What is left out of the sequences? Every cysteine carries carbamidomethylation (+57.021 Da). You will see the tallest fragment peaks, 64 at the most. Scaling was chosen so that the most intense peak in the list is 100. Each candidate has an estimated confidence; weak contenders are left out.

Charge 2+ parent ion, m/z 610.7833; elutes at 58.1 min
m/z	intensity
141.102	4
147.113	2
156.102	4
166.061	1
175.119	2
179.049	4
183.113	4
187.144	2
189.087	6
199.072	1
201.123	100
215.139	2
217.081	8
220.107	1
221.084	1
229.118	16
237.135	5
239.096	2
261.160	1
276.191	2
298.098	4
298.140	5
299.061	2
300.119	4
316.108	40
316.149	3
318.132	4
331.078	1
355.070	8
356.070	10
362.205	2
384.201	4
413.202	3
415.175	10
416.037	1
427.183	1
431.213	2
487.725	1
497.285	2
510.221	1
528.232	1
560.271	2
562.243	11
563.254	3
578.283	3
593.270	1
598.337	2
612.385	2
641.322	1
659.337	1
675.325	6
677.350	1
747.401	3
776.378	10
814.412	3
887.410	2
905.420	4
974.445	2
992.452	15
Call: DISETLFVHC (99%)
PTMs: only the fixed ones | Elemental formula: C53H81N13O18S | Precursor mass error: -1.9 ppm | Explained intensity: 80%
Fragment matches: 179.049 (y1+) | 187.144 (int. TL-CO) | 189.087 (int. SE-CO) | 199.072 (int. SE-H2O) | 201.123 (a2+) | 215.139 (int. TL) | 217.081 (int. SE) | 229.118 (b2+) | 237.135 (int. VH) | 261.160 (int. LF) | 298.098 (y2-H2O+) | 298.140 (b3-H2O+) | 300.119 (int. SET-H2O) | 316.108 (y2+) | 316.149 (b3+) | 318.132 (int. SET) | 362.205 (int. TLF) | 384.201 (int. FVH) | 415.175 (y3+) | 427.183 (b4-H2O+) | 431.213 (int. ISET) | 487.725 (y8-H2O++) | 497.285 (int. LFVH) | 528.232 (b5-H2O+) | 562.243 (y4+) | 641.322 (b6-H2O+) | 675.325 (y5+) | 776.378 (y6+) | 887.410 (y7-H2O+) | 905.420 (y7+) | 974.445 (y8-H2O+) | 992.452 (y8+)

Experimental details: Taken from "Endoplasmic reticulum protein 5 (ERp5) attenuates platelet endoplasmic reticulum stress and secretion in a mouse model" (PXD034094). The sample is from Mus musculus. The sample: genotype: wild type; material: platelet releasate; treatment: thrombin 0.5 U/ml; time: 5 min; sex: male. Enzymatic digestion was performed using trypsin. The instrument was Q Exactive HF, and the fragmentation method was HCD.